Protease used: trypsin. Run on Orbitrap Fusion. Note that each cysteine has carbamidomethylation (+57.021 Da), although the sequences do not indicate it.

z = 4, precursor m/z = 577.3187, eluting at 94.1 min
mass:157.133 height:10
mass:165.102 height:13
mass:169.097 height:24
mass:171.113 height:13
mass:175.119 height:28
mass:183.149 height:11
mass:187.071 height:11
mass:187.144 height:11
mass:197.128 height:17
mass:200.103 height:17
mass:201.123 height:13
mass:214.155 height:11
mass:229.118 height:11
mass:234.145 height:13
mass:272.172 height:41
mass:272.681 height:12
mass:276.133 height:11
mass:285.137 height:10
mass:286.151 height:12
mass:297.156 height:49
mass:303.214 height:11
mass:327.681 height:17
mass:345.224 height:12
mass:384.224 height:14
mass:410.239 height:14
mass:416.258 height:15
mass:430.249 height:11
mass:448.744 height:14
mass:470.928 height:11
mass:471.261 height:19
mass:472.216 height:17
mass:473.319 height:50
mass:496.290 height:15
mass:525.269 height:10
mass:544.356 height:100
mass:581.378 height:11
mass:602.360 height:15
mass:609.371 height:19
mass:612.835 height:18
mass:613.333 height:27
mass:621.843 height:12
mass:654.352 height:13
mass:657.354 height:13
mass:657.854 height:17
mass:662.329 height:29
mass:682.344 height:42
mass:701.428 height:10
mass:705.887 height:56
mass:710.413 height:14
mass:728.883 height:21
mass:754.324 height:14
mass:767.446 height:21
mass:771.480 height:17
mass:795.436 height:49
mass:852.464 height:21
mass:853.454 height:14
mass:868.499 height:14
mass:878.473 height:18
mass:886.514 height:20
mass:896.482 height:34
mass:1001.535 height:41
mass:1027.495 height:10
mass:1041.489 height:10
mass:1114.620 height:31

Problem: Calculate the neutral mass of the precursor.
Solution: Evaluating 4 × (m/z − 1.00728) gives 2305.246 Da.

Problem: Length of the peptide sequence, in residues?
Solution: Its length is 21 residues.

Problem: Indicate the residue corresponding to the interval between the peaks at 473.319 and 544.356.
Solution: With a residue mass of 71.037, alanine (A) matches the gap of 71.037.

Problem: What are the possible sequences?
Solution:
1) ADERPLLTPAQIDDNIAGIRK - confident, 99%

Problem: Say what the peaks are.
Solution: PA internal at 169.097, GI internal at 171.113, b2 at 187.071, AQ internal at 200.103, ID-CO internal at 201.123, ID internal at 229.118, y5++ at 272.681, b5-H2O++ at 276.133, b5++ at 285.137, ER internal at 286.151, PAQ internal at 297.156, y2 at 303.214, PAQI internal at 410.239, b8++ at 448.744, y13+++ at 470.928, b4 at 472.216, y4 at 473.319, ERPL internal at 496.290, PAQID internal at 525.269, y5 at 544.356, y11-H2O++ at 612.835, y11-NH3++ at 613.333, y11++ at 621.843, y13++ at 705.887, y7 at 771.480, b7 at 795.436, y8-H2O at 868.499, b8-H2O at 878.473, y8 at 886.514, b8 at 896.482, y9 at 1001.535, y10 at 1114.620

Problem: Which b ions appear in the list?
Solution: b2, b4, b5, b7 and b8.

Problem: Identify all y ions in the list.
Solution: y2, y4, y5, y7, y8, y9, y10, y11 and y13.